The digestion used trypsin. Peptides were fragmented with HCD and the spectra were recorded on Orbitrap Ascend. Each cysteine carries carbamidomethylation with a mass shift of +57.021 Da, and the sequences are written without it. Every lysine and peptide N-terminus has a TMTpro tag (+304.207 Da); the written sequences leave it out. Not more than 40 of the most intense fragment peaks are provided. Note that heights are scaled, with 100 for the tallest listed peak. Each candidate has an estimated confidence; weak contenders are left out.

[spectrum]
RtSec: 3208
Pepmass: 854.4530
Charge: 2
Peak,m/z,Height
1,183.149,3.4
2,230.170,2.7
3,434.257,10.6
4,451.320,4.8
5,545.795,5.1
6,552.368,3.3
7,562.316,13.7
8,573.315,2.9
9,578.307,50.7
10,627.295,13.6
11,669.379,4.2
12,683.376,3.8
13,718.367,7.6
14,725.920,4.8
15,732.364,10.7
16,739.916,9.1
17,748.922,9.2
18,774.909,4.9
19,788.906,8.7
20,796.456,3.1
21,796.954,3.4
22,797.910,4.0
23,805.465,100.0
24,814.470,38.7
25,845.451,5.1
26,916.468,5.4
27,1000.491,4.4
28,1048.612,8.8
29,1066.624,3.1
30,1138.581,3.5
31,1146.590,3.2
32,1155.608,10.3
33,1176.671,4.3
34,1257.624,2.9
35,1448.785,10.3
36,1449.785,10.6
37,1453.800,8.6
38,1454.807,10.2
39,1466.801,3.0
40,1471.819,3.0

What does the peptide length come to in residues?
It contains 12 residues.

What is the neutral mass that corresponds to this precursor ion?
1706.891 Da, obtained as 2 × (m/z − 1.00728).

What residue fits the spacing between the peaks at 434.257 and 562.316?
Peak-to-peak difference 128.059; matches glutamine (Q), residue mass 128.059.

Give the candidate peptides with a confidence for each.
EQPAGERT[Phospho]PLLL, 99%

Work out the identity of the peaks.
- b1, 434.26
- b2, 562.32
- b8-98^2, 578.31
- b8^2, 627.30
- b10-98^2, 683.38
- b10^2, 732.36
- b11-98^2, 739.92
- b11^2, 788.91
- prec-98^2, 805.47
- prec-18^2, 845.45
- b6, 916.47
- y10-98, 1048.61
- y10, 1146.59
- b8-98, 1155.61
- y11-98, 1176.67
- y11-17, 1257.62

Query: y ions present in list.
y10.